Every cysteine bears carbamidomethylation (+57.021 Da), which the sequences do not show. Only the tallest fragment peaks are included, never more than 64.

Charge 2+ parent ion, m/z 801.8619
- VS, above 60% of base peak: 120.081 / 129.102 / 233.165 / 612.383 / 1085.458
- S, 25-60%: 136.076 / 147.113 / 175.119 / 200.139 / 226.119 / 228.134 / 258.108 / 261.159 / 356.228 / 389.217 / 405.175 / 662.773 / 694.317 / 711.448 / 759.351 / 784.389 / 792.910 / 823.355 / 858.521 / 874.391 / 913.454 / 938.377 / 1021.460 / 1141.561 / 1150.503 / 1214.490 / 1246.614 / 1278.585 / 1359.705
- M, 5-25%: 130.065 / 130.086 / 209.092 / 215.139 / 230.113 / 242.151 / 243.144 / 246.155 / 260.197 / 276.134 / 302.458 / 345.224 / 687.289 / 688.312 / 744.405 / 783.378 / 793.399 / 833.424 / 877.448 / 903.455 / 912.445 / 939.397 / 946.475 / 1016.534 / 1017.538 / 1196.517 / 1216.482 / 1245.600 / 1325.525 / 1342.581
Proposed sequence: LFQEFDESM[+15.9949]DVAR
ID confidence: almost certain
Mods: oxidation on M9
Formula: C69H103N17O25S
Matched intensity: 41%
Bond coverage: 9 of 12
Order not shown by the fragments: L1-F2, S8-D10
Peak identities:
120.081: F immonium
233.165: a2
1085.458: y9
175.119: y1
1021.460: y9-CH4SO
1150.503: y10-CH4SO
694.317: y6
938.377: y8
1214.490: y10
874.391: y8-CH4SO
823.355: y7
662.773: y11-H2O 2+
261.159: b2
389.217: b3
405.175: internal FQE
246.155: y2
1325.525: y11-NH3
345.224: y3
1342.581: y11

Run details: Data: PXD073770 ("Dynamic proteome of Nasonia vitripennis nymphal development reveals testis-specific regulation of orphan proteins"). Origin (species): Nasonia vitripennis. Protease: trypsin. Acquired on Q Exactive HF.